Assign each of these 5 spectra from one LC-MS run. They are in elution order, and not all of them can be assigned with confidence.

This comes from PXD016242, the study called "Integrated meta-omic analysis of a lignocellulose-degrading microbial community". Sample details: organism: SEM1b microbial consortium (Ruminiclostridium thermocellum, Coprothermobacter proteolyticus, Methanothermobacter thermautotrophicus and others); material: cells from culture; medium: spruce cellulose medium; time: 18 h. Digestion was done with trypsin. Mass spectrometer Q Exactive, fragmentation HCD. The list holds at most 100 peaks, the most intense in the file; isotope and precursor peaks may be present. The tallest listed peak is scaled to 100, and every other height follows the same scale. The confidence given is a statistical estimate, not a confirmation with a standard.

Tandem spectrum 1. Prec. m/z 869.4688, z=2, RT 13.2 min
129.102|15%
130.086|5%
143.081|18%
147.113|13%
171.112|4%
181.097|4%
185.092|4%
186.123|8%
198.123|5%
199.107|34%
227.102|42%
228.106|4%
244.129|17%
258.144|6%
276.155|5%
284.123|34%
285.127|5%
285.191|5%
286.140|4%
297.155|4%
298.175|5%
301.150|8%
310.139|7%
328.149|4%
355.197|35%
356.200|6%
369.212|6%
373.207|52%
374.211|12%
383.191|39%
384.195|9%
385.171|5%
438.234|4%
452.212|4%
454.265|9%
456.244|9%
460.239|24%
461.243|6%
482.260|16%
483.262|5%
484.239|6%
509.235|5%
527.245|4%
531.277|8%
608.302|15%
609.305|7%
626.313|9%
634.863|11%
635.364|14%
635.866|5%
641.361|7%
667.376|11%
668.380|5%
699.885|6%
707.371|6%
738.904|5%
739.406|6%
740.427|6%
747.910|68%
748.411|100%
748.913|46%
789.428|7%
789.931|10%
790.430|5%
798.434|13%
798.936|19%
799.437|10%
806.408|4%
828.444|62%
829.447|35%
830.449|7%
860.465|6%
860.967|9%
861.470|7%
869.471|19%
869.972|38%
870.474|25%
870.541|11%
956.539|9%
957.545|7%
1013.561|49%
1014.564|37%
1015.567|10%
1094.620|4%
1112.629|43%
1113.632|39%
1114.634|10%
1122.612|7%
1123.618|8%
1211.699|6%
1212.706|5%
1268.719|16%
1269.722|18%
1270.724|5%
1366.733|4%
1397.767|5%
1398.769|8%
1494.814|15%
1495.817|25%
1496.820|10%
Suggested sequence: AATPQ[Deamidated]GVVGKPSLASPEK, probability 0.99
Fragment matches: 129.102 (y1-H2O), 130.086 (y1-NH3), 143.081 (b2), 147.113 (y1), 171.112 (int. TP-CO), 181.097 (int. TP-H2O), 185.092 (int. PS), 186.123 (int. GK), 199.107 (int. TP), 227.102 (int. PQ[Deamidated]), 228.106 (int. PQ[Deamidated] iso1), 244.129 (b3), 258.144 (y2-H2O), 276.155 (y2), 284.123 (int. PQ[Deamidated]G), 285.127 (int. PQ[Deamidated]G iso1), 285.191 (int. VGK), 286.140 (int. Q[Deamidated]GV), 298.175 (int. PSL), 310.139 (int. TPQ[Deamidated]-H2O), 328.149 (int. TPQ[Deamidated]), 355.197 (y3-H2O), 356.200 (y3-H2O iso1), 369.212 (int. PSLA), 373.207 (y3), 374.211 (y3 iso1), 383.191 (int. PQ[Deamidated]GV), 384.195 (int. PQ[Deamidated]GV iso1), 385.171 (int. TPQ[Deamidated]G), 452.212 (b5-H2O), 456.244 (int. PSLAS), 460.239 (y4), 461.243 (y4 iso1), 482.260 (int. PQ[Deamidated]GVV), 483.262 (int. PQ[Deamidated]GVV iso1), 509.235 (b6-H2O), 527.245 (b6), 531.277 (y5), 608.302 (b7-H2O), 609.305 (b7-H2O iso1), 626.313 (b7), 634.863 (y13++), 635.364 (y13++ iso1), 635.866 (y13++ iso2), 707.371 (b8-H2O), 738.904 (y15-H2O++), 739.406 (y15-H2O++ iso1), 747.910 (y15++), 748.411 (y15++ iso1), 748.913 (y15++ iso2), 789.428 (y16-H2O++), 789.931 (y16-H2O++ iso1), 790.430 (y16-H2O++ iso2), 798.434 (y16++), 798.936 (y16++ iso1), 799.437 (y16++ iso2), 828.444 (y8), 829.447 (y8 iso1), 830.449 (y8 iso2), 860.465 (precursor-H2O++), 860.967 (precursor-H2O++ iso1), 861.470 (precursor-H2O++ iso2), 869.471 (precursor++), 869.972 (precursor++ iso1), 870.474 (precursor++ iso2), 956.539 (y9), 957.545 (y9 iso1), 1013.561 (y10), 1014.564 (y10 iso1), 1015.567 (y10 iso2), 1094.620 (y11-H2O), 1112.629 (y11), 1113.632 (y11 iso1), 1114.634 (y11 iso2), 1211.699 (y12), 1212.706 (y12 iso1), 1268.719 (y13), 1269.722 (y13 iso1), 1270.724 (y13 iso2), 1397.767 (y14), 1398.769 (y14 iso1), 1494.814 (y15), 1495.817 (y15 iso1), 1496.820 (y15 iso2)

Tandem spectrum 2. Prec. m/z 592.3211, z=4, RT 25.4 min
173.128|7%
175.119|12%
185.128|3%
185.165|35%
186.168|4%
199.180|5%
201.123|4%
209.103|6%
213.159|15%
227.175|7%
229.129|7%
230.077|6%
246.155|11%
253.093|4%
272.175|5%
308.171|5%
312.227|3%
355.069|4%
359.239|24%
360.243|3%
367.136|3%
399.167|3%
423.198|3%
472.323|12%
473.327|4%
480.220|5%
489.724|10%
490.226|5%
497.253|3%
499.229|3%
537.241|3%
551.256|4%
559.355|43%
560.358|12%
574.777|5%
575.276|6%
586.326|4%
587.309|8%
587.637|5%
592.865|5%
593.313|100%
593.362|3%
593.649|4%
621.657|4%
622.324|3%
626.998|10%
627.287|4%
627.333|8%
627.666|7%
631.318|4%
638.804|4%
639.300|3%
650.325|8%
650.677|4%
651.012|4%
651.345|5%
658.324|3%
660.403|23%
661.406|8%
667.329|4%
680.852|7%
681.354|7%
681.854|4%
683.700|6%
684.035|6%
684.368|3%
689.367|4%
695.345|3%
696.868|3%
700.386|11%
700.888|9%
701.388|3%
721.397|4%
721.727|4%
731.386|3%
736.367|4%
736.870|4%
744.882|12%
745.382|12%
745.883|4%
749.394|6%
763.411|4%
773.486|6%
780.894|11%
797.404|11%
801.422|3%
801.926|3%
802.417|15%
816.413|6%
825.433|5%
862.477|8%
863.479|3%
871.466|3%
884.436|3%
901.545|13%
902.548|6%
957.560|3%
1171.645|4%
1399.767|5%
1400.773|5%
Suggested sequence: VIVAHDNIPNM[Carbamidomethyl]FGQITSLIAR, probability 0.70 / something else, probability 0.30
Fragment matches: 173.128 (int. SL-CO), 175.119 (y1), 185.128 (int. IA), 185.165 (a2), 186.168 (a2 iso1), 199.180 (int. LI-CO), 201.123 (int. SL), 209.103 (int. AH), 213.159 (b2), 227.175 (int. LI), 229.129 (y2-NH3), 230.077 (int. DN), 246.155 (y2), 253.093 (int. HD), 308.171 (int. VAH), 312.227 (b3), 359.239 (y3), 360.243 (y3 iso1), 367.136 (int. HDN), 423.198 (int. VAHD), 472.323 (y4), 473.327 (y4 iso1), 480.220 (int. HDNI), 559.355 (y5), 560.358 (y5 iso1), 631.318 (b11++), 660.403 (y6), 661.406 (y6 iso1), 721.397 (a7), 731.386 (b7-H2O), 749.394 (b7), 773.486 (y7), 862.477 (b8), 863.479 (b8 iso1), 901.545 (y8), 902.548 (y8 iso1)

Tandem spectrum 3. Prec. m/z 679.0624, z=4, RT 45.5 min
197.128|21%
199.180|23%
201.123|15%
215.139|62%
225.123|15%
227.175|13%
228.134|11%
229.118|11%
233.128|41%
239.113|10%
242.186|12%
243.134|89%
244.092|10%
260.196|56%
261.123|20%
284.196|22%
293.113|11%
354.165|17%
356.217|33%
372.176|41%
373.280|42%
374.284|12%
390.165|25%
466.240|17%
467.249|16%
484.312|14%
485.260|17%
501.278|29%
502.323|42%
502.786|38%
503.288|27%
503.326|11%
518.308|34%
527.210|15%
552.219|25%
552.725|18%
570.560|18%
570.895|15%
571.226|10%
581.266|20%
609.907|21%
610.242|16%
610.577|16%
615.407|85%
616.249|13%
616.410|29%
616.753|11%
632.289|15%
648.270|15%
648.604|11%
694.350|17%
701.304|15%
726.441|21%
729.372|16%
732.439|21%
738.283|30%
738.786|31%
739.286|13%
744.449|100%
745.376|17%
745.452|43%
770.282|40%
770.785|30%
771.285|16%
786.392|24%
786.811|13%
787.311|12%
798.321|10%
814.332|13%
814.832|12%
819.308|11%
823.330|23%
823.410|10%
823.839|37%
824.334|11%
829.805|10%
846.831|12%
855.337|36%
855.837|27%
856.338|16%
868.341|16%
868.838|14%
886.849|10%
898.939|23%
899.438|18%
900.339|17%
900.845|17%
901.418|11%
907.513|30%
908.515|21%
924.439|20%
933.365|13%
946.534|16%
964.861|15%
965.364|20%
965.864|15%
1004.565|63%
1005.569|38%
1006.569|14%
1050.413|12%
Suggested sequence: GILEENFFDM[Oxidation]SKEDPYELELLK with a calcium ion in place of two protons (+37.947 Da) (unlocalised), probability 0.40 / something else, probability 0.60
Fragment matches: 242.186 (y2-H2O), 260.196 (y2), 284.196 (b3), 354.165 (int. ELE-H2O), 356.217 (int. LEL), 372.176 (int. ELE), 373.280 (y3), 374.284 (y3 iso1), 390.165 (int. PYE), 484.312 (y4-H2O), 485.260 (int. ELEL), 502.323 (y4), 502.786 (y8++), 503.288 (y8++ iso1), 503.326 (y4 iso1), 615.407 (y5), 616.410 (y5 iso1), 632.289 (int. PYELE), 726.441 (y6-H2O), 744.449 (y6), 745.376 (int. PYELEL), 745.452 (y6 iso1), 823.330 (b7-H2O), 824.334 (b7-H2O iso1), 846.831 (b14-NH3++), 855.337 (b14++), 855.837 (b14++ iso1), 856.338 (b14++ iso2), 907.513 (y7), 908.515 (y7 iso1), 1004.565 (y8), 1005.569 (y8 iso1), 1006.569 (y8 iso2)

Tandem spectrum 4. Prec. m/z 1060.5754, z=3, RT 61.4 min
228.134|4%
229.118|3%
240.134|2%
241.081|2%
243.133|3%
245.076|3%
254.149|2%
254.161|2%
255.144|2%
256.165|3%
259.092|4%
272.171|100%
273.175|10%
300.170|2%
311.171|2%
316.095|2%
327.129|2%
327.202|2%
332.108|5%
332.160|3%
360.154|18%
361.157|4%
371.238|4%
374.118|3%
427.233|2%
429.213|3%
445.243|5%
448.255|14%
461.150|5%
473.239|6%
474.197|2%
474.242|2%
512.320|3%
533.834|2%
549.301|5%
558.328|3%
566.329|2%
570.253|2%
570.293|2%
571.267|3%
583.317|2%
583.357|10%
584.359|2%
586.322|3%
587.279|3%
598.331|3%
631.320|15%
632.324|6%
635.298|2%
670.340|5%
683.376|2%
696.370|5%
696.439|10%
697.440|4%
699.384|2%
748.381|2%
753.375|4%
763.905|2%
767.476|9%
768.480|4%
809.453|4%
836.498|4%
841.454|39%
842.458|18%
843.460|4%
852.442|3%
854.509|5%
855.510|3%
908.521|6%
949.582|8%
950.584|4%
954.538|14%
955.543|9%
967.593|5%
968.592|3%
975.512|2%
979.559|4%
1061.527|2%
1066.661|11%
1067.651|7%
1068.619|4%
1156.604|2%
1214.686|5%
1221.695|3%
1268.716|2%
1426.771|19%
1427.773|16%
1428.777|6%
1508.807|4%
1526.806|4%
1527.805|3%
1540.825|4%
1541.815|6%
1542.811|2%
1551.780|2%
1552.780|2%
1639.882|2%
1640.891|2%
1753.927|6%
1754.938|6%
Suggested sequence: IAAAK[Carbamidomethyl]AIASLVSDEELNPDFILPLPFDPR, probability 0.90
Fragment matches: 228.134 (int. LN), 241.081 (int. EE-H2O), 243.133 (int. EL), 245.076 (int. DE), 254.161 (y2-H2O), 255.144 (y2-NH3), 256.165 (b3), 259.092 (int. EE), 272.171 (y2), 273.175 (y2 iso1), 327.129 (int. NPD), 327.202 (b4), 332.108 (int. SDE), 360.154 (int. PDF), 361.157 (int. PDF iso1), 374.118 (int. DEE), 461.150 (int. SDEE), 473.239 (int. PDFI), 474.197 (int. NPDF), 474.242 (int. PDFI iso1), 512.320 (b5), 533.834 (b11++), 566.329 (b6-NH3), 570.293 (int. PLPFD), 583.357 (b6), 584.359 (b6 iso1), 586.322 (int. PDFIL), 631.320 (y5), 632.324 (y5 iso1), 683.376 (int. PDFILP), 696.439 (b7), 697.440 (b7 iso1), 699.384 (b14++), 763.905 (b15++), 767.476 (b8), 768.480 (b8 iso1), 836.498 (b9-H2O), 841.454 (y7), 842.458 (y7 iso1), 843.460 (y7 iso2), 854.509 (b9), 855.510 (b9 iso1), 949.582 (b10-H2O), 950.584 (b10-H2O iso1), 954.538 (y8), 955.543 (y8 iso1), 967.593 (b10), 968.592 (b10 iso1), 975.512 (y26+++), 1066.661 (b11), 1214.686 (y10), 1268.716 (b13), 1426.771 (y12), 1427.773 (y12 iso1), 1428.777 (y12 iso2), 1526.806 (b15), 1527.805 (b15 iso1), 1540.825 (y13), 1541.815 (y13 iso1), 1542.811 (y13 iso2), 1639.882 (b16), 1640.891 (b16 iso1), 1753.927 (b17), 1754.938 (b17 iso1)

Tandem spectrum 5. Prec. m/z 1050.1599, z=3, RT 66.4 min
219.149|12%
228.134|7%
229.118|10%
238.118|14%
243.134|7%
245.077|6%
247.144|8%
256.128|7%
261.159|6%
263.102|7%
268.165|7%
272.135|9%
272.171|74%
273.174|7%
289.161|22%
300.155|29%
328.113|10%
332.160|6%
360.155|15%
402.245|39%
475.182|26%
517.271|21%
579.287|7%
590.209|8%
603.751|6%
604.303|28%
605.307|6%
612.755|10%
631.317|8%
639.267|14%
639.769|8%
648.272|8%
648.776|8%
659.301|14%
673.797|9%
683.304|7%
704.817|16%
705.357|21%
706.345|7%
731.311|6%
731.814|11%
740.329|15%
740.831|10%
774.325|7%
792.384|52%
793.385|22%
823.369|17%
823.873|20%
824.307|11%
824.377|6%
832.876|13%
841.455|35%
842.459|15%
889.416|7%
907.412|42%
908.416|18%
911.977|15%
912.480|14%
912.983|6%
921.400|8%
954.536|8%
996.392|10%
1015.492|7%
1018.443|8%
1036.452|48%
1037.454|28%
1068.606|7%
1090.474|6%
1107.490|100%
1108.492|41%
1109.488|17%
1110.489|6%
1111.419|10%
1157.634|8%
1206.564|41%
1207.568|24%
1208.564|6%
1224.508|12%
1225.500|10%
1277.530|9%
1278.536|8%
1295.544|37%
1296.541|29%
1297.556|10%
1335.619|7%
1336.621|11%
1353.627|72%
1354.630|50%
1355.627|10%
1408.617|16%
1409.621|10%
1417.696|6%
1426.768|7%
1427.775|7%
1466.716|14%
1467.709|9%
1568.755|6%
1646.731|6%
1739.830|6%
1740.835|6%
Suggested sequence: AIDPDFDFSDTAIATTIFVAEDSTSDINR selected as M+1, probability 0.99
Fragment matches: 219.149 (int. FV-CO), 228.134 (int. IN), 229.118 (int. ID), 245.077 (int. ED), 247.144 (int. FV), 261.159 (int. IF), 263.102 (int. DF), 272.135 (y2-NH3), 289.161 (y2), 300.155 (b3), 328.113 (int. DPD), 360.155 (int. PDF), 402.245 (y3), 475.182 (int. DPDF), 517.271 (y4), 604.303 (y5), 605.307 (y5 iso1), 659.301 (b6), 705.357 (y6), 774.325 (b7), 792.384 (y7), 793.385 (y7 iso1), 907.412 (y8), 908.416 (y8 iso1), 921.400 (b8), 1018.443 (y9-H2O), 1036.452 (y9), 1037.454 (y9 iso1), 1090.474 (y10-NH3), 1107.490 (y10), 1108.492 (y10 iso1), 1109.488 (y10 iso2), 1110.489 (y10 iso3), 1206.564 (y11), 1207.568 (y11 iso1), 1208.564 (y11 iso2), 1224.508 (b11), 1277.530 (b12-H2O), 1278.536 (b12-H2O iso1), 1295.544 (b12), 1296.541 (b12 iso1), 1297.556 (b12 iso2), 1335.619 (y12-H2O), 1336.621 (y12-H2O iso1), 1353.627 (y12), 1354.630 (y12 iso1), 1355.627 (y12 iso2), 1408.617 (b13), 1409.621 (b13 iso1), 1466.716 (y13), 1467.709 (y13 iso1), 1739.830 (y16), 1740.835 (y16 iso1)